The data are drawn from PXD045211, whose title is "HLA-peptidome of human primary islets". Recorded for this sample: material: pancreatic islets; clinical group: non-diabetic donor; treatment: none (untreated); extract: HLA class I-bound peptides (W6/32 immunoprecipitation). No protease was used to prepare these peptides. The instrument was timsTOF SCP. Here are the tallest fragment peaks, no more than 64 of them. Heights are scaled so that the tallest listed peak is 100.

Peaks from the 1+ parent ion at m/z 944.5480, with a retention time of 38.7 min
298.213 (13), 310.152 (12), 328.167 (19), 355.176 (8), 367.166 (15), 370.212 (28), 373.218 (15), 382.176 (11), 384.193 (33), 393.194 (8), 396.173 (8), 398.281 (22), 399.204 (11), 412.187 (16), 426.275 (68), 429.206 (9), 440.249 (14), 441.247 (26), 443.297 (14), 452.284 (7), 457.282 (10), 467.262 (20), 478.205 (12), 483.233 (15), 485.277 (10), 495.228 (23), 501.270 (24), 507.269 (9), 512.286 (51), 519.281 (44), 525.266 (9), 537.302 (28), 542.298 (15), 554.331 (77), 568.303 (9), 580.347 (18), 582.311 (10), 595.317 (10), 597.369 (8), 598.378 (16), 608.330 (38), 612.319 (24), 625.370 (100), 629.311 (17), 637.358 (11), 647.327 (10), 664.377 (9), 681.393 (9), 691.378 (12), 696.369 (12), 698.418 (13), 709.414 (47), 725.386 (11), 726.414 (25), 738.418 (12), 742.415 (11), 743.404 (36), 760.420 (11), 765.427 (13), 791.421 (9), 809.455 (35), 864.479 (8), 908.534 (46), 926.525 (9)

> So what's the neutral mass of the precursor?
943.541 Da, from (m/z − 1.00728) × 1.

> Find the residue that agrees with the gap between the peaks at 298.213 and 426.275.
A residue mass of 128.059, that of glutamine (Q), matches the observed gap of 128.062.

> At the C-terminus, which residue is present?
V, valine.

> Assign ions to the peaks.
519.28 is y5, 647.33 is y6 +Q, 760.42 is y7 +I, 298.21 is b3 +ALI, 426.28 is b4 +Q, 554.33 is b5 +Q, 625.37 is b6 +A, 726.41 is b7 +T, 501.27 is y5-H2O, 742.42 is y7-H2O, 743.40 is y7-NH3, 537.30 is b5-NH3, 608.33 is b6-NH3, 809.46 is b8-H2O, 398.28 is a4, 597.37 is a6, 698.42 is a7, 926.53 is parent-H2O, 328.17 is int. QQA, 370.21 is int. IQQ, 429.21 is int. QQAT, 441.25 is int. IQQA

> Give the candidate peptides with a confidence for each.
ALIQQATTV (very high)

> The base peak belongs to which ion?
The peak at m/z 625.370 is b6: the first 6 residues (ALIQQA), charge 1+.

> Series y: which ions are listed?
y5, y6 and y7.

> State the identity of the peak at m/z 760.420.
That's y7 at m/z 760.420, in other words the last 7 residues (IQQATTV), charge 1+.

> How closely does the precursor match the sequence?
Theoretical m/z 944.5411; mass error +7.3 ppm.